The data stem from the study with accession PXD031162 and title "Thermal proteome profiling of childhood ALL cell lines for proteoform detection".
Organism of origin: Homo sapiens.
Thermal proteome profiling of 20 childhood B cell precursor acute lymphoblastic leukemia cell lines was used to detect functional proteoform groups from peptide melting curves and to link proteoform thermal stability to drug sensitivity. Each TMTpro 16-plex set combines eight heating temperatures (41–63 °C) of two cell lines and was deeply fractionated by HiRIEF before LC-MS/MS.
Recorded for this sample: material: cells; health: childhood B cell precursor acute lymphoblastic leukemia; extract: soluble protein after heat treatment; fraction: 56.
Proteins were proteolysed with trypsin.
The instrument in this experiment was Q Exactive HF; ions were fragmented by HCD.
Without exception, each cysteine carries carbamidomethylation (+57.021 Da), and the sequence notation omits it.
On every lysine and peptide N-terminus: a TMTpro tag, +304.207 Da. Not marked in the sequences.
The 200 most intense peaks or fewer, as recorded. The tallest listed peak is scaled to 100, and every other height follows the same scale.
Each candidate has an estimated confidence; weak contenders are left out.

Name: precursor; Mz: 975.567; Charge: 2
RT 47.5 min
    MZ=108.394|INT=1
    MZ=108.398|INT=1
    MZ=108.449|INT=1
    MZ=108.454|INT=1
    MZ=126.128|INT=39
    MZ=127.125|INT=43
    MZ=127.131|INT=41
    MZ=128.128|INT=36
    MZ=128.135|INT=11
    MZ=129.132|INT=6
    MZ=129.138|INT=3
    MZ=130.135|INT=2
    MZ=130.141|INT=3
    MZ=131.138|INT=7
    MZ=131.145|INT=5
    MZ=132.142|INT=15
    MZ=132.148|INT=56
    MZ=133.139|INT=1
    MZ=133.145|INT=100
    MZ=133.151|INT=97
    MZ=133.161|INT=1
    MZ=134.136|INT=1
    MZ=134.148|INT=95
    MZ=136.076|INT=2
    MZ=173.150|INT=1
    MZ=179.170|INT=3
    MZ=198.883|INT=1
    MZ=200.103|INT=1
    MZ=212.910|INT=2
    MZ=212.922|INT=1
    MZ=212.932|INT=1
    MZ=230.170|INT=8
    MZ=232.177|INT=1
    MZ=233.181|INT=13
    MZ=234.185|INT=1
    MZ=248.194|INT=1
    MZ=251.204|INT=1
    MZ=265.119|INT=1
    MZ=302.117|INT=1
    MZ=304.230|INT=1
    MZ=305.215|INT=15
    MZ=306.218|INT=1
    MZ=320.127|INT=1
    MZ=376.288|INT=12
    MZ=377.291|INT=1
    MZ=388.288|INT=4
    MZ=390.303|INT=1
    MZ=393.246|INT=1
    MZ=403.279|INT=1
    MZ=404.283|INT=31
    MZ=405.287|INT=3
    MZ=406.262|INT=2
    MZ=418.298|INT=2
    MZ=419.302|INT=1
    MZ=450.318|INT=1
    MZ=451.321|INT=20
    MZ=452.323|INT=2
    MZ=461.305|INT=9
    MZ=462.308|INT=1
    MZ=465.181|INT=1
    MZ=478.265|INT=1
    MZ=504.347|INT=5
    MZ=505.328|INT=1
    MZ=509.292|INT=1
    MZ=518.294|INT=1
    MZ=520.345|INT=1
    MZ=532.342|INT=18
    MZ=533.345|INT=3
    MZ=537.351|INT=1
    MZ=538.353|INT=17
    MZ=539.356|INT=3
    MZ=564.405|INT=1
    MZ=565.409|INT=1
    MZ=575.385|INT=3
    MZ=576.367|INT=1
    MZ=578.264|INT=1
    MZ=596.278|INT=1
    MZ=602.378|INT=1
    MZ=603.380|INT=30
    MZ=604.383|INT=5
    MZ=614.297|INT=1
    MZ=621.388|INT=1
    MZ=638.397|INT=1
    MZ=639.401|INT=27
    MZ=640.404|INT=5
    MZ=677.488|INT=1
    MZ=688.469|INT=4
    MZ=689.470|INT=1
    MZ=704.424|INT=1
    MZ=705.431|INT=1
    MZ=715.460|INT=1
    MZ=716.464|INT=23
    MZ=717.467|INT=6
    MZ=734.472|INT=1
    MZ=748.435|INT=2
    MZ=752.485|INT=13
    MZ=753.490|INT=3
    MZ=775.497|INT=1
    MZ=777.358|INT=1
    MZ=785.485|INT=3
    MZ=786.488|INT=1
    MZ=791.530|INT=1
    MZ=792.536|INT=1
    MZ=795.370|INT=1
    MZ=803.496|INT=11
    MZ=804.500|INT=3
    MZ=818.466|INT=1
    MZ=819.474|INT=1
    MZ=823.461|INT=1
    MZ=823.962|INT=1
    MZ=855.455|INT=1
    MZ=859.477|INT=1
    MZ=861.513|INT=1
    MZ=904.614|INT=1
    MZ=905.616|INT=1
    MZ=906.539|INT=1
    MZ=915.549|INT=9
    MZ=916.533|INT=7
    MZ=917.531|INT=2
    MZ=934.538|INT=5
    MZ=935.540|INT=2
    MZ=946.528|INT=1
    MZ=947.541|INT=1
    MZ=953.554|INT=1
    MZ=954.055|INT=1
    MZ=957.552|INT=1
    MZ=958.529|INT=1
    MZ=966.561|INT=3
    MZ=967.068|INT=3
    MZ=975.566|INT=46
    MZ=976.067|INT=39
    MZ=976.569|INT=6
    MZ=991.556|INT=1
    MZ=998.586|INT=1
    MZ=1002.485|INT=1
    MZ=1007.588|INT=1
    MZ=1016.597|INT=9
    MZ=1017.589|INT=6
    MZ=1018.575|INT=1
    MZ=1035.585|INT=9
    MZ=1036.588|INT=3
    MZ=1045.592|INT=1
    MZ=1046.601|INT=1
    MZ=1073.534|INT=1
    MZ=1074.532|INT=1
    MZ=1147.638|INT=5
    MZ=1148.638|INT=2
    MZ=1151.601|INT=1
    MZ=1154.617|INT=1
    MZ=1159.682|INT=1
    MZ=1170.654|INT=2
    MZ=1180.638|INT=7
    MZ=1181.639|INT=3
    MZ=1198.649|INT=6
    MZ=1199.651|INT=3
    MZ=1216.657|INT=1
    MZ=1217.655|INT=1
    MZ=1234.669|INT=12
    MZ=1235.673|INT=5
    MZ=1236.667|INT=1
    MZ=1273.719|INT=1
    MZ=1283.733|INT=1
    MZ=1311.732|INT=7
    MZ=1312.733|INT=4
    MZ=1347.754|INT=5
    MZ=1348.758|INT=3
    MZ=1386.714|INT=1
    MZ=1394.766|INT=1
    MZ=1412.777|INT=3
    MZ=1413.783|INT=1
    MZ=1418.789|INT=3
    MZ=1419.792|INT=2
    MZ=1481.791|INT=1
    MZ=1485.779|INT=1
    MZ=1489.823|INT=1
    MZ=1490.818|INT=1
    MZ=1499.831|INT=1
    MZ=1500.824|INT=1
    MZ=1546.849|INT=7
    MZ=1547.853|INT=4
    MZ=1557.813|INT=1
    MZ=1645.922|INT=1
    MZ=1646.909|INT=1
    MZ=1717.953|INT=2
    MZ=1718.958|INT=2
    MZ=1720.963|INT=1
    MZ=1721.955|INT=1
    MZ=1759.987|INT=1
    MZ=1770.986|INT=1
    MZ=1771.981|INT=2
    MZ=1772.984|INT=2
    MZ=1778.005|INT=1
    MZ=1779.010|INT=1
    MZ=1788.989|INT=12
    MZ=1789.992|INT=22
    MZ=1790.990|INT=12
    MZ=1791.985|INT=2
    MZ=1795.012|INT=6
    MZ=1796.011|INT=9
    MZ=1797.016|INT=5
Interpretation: VGAAISMTYITSK
How sure: 0.99
Mods: only the fixed ones
Elemental formula: C75[13C]14H150N16[15N]4O25S
Monoisotopic mass: 1949.1153 Da
Bond coverage: 12 of 12
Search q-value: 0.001
Precursor neutral mass: 1949.119 Da
Order taken from the database: none
Assignments:
reporter ion 133.145
reporter ion 133.151
reporter ion 134.148
reporter ion 132.148
precursor^2 975.566
reporter ion 127.125
reporter ion 127.131
reporter ion 126.128
precursor^2 iso1 976.067
reporter ion 128.128
b1 404.283
b4 603.380
y3 639.401
b5 716.464
y1 451.321
b3 532.342
y2 538.353
reporter ion 132.142
whole tag 305.215
y4 752.485
a1 376.288
y8 1234.669
b6 803.496
reporter ion 128.135
b2 461.305
b8 1035.585
y6 1016.597
y5 915.549
b7-H2O 916.533
b10 1311.732
reporter ion 131.138
y12 1546.849
b9-H2O 1180.638
reporter ion 129.132
precursor^2 iso2 976.569
b9 1198.649
b5 iso1 717.467
b7 934.538
reporter ion 131.145
y3 iso1 640.404
y8 iso1 1235.673
b4 iso1 604.383
y7 1147.638
a3 504.347
y9 1347.754
b10 iso1 1312.733
y12 iso1 1547.853
a5 688.469
b6-H2O 785.485
y10 1418.789
b8 iso1 1036.588
reporter ion 129.138
b9-H2O iso1 1181.639
b9 iso1 1199.651
b3 iso1 533.345
b6 iso1 804.500
precursor-H2O^2 iso1 967.068
reporter ion 130.141
a4 575.385
b11 1412.777
y2 iso1 539.356
y9 iso1 1348.758
b1 iso1 405.287
y4 iso1 753.490
precursor-H2O^2 966.561
y1 iso1 452.323
reporter ion 130.135
y7 iso1 1148.638
a9 1170.654
y10 iso1 1419.792
b7 iso1 935.540
immonium Y 136.076
b7-H2O iso1 917.531
b11 iso1 1413.783
b2 iso1 462.308
y11 1489.823
a1 iso1 377.291
whole tag iso1 306.218
reporter ion 133.139
internal SMT-H2O 302.117
a6 775.497
b6-H2O iso1 786.488
a7 906.539
y3-H2O 621.388
a5 iso1 689.470
y8-H2O 1216.657
b12-H2O 1481.791
y11 iso1 1490.818
y2-H2O 520.345
internal TY 265.119
a10 1283.733
b11-H2O 1394.766
y4-H2O 734.472
a8 1007.588
y6-H2O 998.586
y8-H2O iso1 1217.655
internal GAA 200.103
internal SMT 320.127
y8 iso2 1236.667